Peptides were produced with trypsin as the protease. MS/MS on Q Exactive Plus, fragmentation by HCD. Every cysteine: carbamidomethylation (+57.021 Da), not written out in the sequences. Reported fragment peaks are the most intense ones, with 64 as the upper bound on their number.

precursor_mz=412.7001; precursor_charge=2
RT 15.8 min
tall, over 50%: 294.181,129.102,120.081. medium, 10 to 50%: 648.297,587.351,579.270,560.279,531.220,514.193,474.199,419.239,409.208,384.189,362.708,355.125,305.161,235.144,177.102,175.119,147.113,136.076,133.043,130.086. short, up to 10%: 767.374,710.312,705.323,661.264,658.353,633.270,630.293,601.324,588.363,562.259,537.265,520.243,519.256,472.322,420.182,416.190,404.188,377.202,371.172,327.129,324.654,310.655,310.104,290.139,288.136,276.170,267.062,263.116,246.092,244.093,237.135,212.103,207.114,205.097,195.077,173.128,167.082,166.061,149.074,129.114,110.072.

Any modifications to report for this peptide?
Yes. To be listed: dehydration on T3.

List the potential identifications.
{"GFT(-18.01)QDFK": 0.90}

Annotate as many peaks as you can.
120.08 Imm-F
294.18 y2
129.10 y1-18
147.11 y1
130.09 y1-17
531.22 b5
514.19 b5-17
177.10 a2
384.19 y6^2+
474.20 int(FT(-18.01)QD)
409.21 y3
327.13 int(T(-18.01)QD)
212.10 int(T(-18.01)Q)
520.24 y4-17
404.19 p-17^2+
537.27 y4
276.17 y2-18
310.66 y5^2+
244.09 int(QD)
519.26 y4-18
288.14 b3
416.19 b4
205.10 b2
767.37 y6
661.26 b6-17

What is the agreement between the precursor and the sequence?
The deviation from the calculated m/z of 412.7005 is -1.0 ppm.

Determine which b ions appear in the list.
b2, b3, b4 and b5.